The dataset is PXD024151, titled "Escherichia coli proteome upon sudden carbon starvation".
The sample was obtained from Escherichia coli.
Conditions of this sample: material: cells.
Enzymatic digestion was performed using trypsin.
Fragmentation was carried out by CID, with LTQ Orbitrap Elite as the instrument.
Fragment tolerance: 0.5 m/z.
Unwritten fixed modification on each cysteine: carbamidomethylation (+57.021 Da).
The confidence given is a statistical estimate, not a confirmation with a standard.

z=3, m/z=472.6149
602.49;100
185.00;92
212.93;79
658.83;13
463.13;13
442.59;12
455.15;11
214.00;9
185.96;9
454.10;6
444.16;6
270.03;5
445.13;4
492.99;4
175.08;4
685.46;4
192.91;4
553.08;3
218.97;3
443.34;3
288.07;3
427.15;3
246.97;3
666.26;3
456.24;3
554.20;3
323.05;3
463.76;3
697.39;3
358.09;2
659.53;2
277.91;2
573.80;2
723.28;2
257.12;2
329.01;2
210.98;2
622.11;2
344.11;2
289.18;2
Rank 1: VLGPTTTTLAWKK 0.90
Modifications: none | Calculated monoisotopic mass: 1414.8184 Da | Bond coverage: 4 of 12 | Protein match: Ribosomal RNA large subunit methyltransferase G (rlmG, Q8XAK8) | Taxon: Escherichia coli | Observed mass: 1414.823 Da
Peak identities: 185.00: a2 | 212.93: b2 | 442.59: b9(2+) | 573.80: y10(2+) | 602.49: y11(2+) | 658.83: y12(2+)